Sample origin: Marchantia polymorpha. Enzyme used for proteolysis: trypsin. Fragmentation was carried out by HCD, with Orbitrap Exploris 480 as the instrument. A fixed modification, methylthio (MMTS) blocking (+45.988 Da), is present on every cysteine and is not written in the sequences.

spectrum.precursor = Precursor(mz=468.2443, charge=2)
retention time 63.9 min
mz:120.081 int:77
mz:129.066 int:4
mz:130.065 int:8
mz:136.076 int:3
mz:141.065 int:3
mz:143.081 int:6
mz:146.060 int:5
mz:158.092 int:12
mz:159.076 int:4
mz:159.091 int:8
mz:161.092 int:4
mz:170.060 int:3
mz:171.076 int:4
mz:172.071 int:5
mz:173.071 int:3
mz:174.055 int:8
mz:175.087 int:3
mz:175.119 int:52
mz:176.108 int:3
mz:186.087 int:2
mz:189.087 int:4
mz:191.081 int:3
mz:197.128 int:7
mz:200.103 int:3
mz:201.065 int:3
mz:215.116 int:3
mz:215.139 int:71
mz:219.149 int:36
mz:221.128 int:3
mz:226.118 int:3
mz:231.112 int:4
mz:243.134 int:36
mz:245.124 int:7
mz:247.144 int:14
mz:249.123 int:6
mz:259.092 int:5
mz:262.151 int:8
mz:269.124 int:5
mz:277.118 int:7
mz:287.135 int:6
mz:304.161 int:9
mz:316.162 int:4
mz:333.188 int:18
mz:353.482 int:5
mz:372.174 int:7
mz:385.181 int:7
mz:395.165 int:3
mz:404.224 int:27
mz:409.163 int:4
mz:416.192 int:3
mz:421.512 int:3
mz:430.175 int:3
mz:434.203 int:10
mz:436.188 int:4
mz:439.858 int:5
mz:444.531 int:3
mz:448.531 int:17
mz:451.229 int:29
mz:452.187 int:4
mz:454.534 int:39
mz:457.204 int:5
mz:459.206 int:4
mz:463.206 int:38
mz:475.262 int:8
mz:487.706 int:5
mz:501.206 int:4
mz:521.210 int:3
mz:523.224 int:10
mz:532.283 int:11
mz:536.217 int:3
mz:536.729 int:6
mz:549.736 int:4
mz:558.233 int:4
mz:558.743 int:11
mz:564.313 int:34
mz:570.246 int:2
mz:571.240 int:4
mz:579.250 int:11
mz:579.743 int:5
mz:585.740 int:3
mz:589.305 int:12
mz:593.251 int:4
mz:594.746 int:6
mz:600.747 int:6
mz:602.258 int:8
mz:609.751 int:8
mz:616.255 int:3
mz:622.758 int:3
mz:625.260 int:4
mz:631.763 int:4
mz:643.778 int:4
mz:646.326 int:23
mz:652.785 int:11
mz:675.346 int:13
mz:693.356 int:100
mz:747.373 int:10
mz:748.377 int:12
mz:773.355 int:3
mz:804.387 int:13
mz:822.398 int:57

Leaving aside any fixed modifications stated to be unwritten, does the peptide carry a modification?
No, none.

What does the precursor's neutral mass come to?
From (m/z − 1.00728) × 2 we get 934.474 Da.

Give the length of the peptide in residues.
Peptide length = 7 residues.

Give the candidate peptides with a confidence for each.
LEEIFER, confident

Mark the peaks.
693.356 y5
120.081 imm. F
215.139 a2
822.398 y6
175.119 y1
243.134 b2
564.313 y4
451.229 y3
675.346 y5-H2O
804.387 y6-H2O
158.092 y1-NH3
434.203 y3-NH3
304.161 y2
277.118 int(FE)
372.174 b3
249.123 int(FE-CO)
287.135 y2-NH3
259.092 int(EE)

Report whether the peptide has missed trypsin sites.
None present.

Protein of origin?
Uncharacterized protein (AXG93_223s1080, A0A176W730), residues 205 to 211.

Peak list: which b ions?
b2 and b3.

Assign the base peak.
m/z 693.356 is assigned as y5, that is, the last 5 residues (EIFER), charge 1+.